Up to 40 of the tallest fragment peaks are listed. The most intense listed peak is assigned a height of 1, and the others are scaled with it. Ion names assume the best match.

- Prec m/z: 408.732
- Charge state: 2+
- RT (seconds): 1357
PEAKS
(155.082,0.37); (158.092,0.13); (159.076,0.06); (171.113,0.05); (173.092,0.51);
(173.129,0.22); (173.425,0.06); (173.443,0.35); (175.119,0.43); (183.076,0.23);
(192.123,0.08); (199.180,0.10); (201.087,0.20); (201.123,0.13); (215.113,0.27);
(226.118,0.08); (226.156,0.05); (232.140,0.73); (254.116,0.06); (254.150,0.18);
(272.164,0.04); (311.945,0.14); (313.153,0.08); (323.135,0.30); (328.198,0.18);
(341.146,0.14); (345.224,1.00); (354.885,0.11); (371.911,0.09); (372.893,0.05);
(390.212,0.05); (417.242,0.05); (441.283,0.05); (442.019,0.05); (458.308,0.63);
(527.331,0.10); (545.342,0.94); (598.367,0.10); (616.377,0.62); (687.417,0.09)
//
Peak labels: 345.224 -> y3; 545.342 -> y5; 232.140 -> y2; 458.308 -> y4; 616.377 -> y6; 173.092 -> a2; 175.119 -> y1; 215.113 -> y2-NH3; 183.076 -> b2-H2O; 173.129 -> internal-SL-CO; 201.087 -> b2; 328.198 -> y3-NH3; 341.146 -> b4-H2O; 201.123 -> internal-SL; 158.092 -> y1-NH3; 598.367 -> y6-H2O; 527.331 -> y5-H2O; 687.417 -> y7; 254.116 -> b3-H2O; 159.076 -> internal-AS; 171.113 -> internal-IG; 441.283 -> y4-NH3
Suggested sequence: EAASLIGR
Confidence: high
Modified residues: none; Molecular formula: C34H61N11O12; Calculated mass: 815.4501 Da; Intensity explained: 76%; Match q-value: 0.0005; Protein match: RNA-binding protein KhpB (jag, Q181S9); Residues: 100-107; Organism: Clostridioides difficile; Residues whose order the peaks leave open: none

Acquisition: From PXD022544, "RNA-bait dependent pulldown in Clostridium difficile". The sample was sourced from Clostridioides difficile 630. Sample conditions: strain: 630; material: cell lysate; extract: RNA-bait pull-down eluate (streptavidin beads). Digestion was done with trypsin. Fragment spectra were generated by HCD and measured on Orbitrap Fusion.